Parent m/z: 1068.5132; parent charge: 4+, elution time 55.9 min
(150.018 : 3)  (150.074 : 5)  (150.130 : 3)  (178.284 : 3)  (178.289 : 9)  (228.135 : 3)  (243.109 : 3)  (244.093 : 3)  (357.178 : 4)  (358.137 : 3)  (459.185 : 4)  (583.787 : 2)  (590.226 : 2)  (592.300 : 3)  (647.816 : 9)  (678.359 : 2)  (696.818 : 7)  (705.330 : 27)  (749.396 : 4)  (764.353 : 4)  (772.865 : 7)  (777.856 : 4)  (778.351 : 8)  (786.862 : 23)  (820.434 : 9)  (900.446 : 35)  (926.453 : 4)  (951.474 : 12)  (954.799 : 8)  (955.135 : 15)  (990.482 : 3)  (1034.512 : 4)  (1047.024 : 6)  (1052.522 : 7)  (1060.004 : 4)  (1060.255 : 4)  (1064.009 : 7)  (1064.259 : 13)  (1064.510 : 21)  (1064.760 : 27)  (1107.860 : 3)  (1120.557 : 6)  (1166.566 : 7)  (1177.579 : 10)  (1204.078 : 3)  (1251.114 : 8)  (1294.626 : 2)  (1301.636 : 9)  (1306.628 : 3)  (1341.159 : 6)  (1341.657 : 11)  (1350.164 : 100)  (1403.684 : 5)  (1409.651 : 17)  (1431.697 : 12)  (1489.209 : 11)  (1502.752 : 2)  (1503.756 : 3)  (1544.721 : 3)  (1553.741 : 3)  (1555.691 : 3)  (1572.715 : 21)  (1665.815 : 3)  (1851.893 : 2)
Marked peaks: 1403.68 y11 | 1502.75 y12 | 1665.82 y13 | 1851.89 y14 | 926.45 y14^2 | 990.48 y15^2 | 1047.02 y16^2 | 1120.56 y17^2 | 1177.58 y18^2 | 1251.11 y19^2 | 1301.64 y20^2 | 1350.16 y21^2 | 900.45 y21^3 | 1431.70 y22^2 | 954.80 y22^3 | 1489.21 y23^2 | 228.14 b2 | 357.18 b3 | 678.36 b6 | 749.40 b7 | 820.43 b8 | 951.47 b9 | 1052.52 b10 | 1166.57 b11 | 583.79 b11^2 | 1294.63 b12 | 647.82 b12^2 | 1409.65 b13 | 705.33 b13^2 | 1572.72 b14 | 786.86 b14^2 | 1341.16 y21-H2O^2 | 1341.66 y21-NH3^2 | 1544.72 y24-NH3^2 | 1034.51 b10-H2O | 696.82 b13-NH3^2 | 1555.69 b14-NH3 | 777.86 b14-H2O^2 | 778.35 b14-NH3^2 | 1064.01 p-H2O^4 | 1064.26 p-NH3^4 | 243.11 int NQ | 244.09 int NE | 358.14 int NQD | 459.19 int TNQD | 955.14 y22^3 isotope | 1064.51 p-NH3^4 isotope | 1064.76 p-NH3^4 2nd isotope | 1503.76 y12 isotope
Proposed peptide: INELAHAAMTNQDYPTFNFLQWYVSEQHEEEKLFK
Reliability: firm
Chemical formula: C195H280N48O59S; Calculated monoisotopic mass: 4270.0106 Da; Precursor mass error: +3.1 ppm; Protein: Bacterial non-heme ferritin (ftnA, P0A9A0); Position in protein: 101-135; Measured neutral mass: 4270.024 Da; Residues whose order the peaks leave open: I1-N2, L4-H6, S25-K35

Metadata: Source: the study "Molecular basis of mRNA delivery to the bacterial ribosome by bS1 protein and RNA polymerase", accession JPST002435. Species of origin: Escherichia coli. Recorded for this sample: fraction: peptide SEC fraction 6. Digestion protease: trypsin. Spectra were acquired by HCD fragmentation; the instrument was Orbitrap Fusion Lumos.